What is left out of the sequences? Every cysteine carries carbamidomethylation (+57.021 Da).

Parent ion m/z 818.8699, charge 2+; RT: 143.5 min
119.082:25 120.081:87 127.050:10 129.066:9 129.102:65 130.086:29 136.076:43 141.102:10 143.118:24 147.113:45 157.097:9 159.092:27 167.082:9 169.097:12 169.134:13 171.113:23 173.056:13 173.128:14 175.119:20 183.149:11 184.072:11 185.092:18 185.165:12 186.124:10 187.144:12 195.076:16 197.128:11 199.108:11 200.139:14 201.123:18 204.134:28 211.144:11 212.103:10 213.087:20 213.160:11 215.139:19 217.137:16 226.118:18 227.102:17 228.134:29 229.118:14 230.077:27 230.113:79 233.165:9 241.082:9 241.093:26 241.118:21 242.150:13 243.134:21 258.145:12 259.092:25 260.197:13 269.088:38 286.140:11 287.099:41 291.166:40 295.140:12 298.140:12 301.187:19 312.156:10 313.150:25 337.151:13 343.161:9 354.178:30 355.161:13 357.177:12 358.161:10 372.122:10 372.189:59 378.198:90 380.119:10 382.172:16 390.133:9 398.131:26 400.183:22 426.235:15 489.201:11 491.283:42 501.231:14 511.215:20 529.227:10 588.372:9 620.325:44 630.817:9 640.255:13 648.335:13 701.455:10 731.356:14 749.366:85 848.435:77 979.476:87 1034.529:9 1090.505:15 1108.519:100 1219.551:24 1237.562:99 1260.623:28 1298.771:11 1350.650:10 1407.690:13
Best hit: GDGGLEEMVEELSSGK (99%)
Elemental formula: C66H109N17O29S
Theoretical neutral mass: 1635.7298 Da
Error: -2.8 ppm
Explained intensity: 60%
Backbone bonds with an ion: 14 of 15
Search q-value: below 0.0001
Observed mass: 1635.725 Da
Residues the ladder does not order: G1-D2
What each peak is: 129.102 [y1-H2O]; 130.086 [y1-NH3]; 143.118 [int(GL-CO)]; 147.113 [y1]; 171.113 [int(GL)]; 173.056 [b2]; 173.128 [int(LS-CO)]; 186.124 [y2-H2O]; 201.123 [int(LS)]; 204.134 [y2]; 215.139 [int(LE-CO)]; 228.134 [int(GGL)]; 229.118 [int(VE)]; 230.077 [b3]; 241.082 [int(EE-H2O)]; 243.134 [int(LE)]; 259.092 [int(EE)]; 269.088 [b4-H2O]; 287.099 [b4]; 291.166 [y3]; 343.161 [int(DGGL)]; 357.177 [int(GGLE)]; 358.161 [int(VEE)]; 372.122 [int(EEM-H2O)]; 372.189 [a5]; 378.198 [y4]; 382.172 [b5-H2O]; 390.133 [int(EEM)]; 400.183 [b5]; 489.201 [int(EEMV)]; 491.283 [y5]; 501.231 [a6]; 511.215 [b6-H2O]; 529.227 [b6]; 620.325 [y6]; 640.255 [b7-H2O]; 731.356 [y7-H2O]; 749.366 [y7]; 848.435 [y8]; 979.476 [y9]; 1090.505 [y10-H2O]; 1108.519 [y10]; 1219.551 [y11-H2O]; 1237.562 [y11]; 1350.650 [y12]

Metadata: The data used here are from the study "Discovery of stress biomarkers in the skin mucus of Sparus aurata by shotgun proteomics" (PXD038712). The material is from Sparus aurata. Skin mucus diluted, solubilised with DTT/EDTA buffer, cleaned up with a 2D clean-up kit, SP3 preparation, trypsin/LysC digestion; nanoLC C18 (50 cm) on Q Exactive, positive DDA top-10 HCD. Sample conditions: material: skin mucus; treatment: hypoxia. Enzyme: trypsin. Instrument used: Q Exactive.